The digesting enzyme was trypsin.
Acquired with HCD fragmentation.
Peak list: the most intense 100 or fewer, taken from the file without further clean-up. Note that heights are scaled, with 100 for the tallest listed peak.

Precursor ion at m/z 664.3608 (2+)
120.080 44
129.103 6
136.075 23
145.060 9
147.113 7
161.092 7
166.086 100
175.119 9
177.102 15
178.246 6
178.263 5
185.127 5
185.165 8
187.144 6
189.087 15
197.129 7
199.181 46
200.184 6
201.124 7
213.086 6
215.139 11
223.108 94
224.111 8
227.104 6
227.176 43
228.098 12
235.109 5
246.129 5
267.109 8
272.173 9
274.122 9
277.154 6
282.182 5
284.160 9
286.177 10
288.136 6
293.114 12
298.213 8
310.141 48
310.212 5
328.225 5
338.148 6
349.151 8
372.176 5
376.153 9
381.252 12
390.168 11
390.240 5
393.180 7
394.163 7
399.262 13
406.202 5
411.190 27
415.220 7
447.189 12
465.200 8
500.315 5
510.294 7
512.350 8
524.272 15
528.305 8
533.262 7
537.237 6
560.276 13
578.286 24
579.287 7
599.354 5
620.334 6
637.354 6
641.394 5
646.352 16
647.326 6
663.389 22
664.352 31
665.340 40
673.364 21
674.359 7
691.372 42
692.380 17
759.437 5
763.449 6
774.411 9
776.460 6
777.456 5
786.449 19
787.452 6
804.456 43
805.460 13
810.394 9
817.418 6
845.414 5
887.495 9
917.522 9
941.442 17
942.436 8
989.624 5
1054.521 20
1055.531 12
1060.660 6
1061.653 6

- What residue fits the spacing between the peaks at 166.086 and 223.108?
  The step is 57.022; glycine (G) has residue mass 57.021 and matches it.

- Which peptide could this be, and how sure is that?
  #1 LLYETALLTSGF: confident

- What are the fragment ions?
  166.086 → y1 +F
223.108 → y2 +G
310.141 → y3 +S
411.190 → y4 +T
524.272 → y5 +L
637.354 → y6 +L
227.176 → b2 +LL
390.240 → b3 +Y
620.334 → b5 +ET
691.372 → b6 +A
804.456 → b7 +L
917.522 → b8 +L
393.180 → y4-H2O
673.364 → b6-H2O
786.449 → b7-H2O
199.181 → a2
776.460 → a7
145.060 → internal SG
161.092 → internal TS-CO
185.127 → internal AL
187.144 → internal LT-CO
189.087 → internal TS
197.129 → internal LT-H2O
215.139 → internal LT
277.154 → internal LY
286.177 → internal TAL
293.114 → internal YE
298.213 → internal ALL
310.212 → internal LLT-H2O
328.225 → internal LLT
376.153 → internal YET-H2O
394.163 → internal YET
399.262 → internal TALL
415.220 → internal ETAL
465.200 → internal YETA
120.080 → F immonium
136.075 → Y immonium
200.184 → a2 13C
224.111 → y2 13C
692.380 → b6 13C
777.456 → a7 13C
787.452 → b7-H2O 13C
805.460 → b7 13C

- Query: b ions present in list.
  b2, b3, b5, b6, b7 and b8.

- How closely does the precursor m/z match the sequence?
  Theoretical m/z 664.3608; mass error -0.1 ppm.

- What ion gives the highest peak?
  The identity of the m/z 166.086 peak is y1: the last residue (F), charge 1+.